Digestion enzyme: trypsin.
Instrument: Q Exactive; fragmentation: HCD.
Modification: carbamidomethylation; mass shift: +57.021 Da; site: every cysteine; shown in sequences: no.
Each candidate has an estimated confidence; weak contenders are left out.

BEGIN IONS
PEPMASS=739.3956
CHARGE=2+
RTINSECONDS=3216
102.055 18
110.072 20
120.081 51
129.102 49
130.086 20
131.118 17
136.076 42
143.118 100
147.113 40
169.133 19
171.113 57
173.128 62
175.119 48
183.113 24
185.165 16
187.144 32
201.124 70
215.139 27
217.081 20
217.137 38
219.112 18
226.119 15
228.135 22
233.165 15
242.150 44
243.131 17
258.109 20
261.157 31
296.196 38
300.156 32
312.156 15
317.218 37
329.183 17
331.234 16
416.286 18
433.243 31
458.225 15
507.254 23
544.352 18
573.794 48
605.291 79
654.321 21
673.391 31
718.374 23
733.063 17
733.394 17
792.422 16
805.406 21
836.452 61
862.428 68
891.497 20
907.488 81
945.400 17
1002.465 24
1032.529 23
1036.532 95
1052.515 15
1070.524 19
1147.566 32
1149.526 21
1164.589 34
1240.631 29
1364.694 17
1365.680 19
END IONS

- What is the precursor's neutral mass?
  Subtract 1.00728 from the m/z and multiply the result by 2: 1476.777 Da.

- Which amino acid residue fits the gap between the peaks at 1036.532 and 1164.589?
  The two peaks differ by 128.057; this matches glutamine (Q), residue mass 128.059.

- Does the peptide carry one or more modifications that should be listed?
  No, nothing to report.

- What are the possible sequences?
  ISLQEAYEQVGIK 99%

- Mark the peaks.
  [(1036.532, "y_9+"), (907.488, "y_8+"), (201.124, "b_2+"), (173.128, "a_2+"), (836.452, "y_7+"), (129.102, "y_1-H2O+"), (573.794, "y_10-H2O++"), (136.076, "Imm-Y"), (147.113, "y_1+"), (296.196, "b_3-H2O+"), (317.218, "y_3+"), (1164.589, "y_10+"), (1147.566, "y_10-NH3+"), (673.391, "y_6+"), (183.113, "b_2-H2O+"), (805.406, "b_7+"), (130.086, "y_1-NH3+"), (416.286, "y_4+"), (102.055, "Imm-E"), (329.183, "internal-SLQ"), (1364.694, "y_12+"), (458.225, "internal-SLQE")]

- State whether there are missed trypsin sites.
  Zero.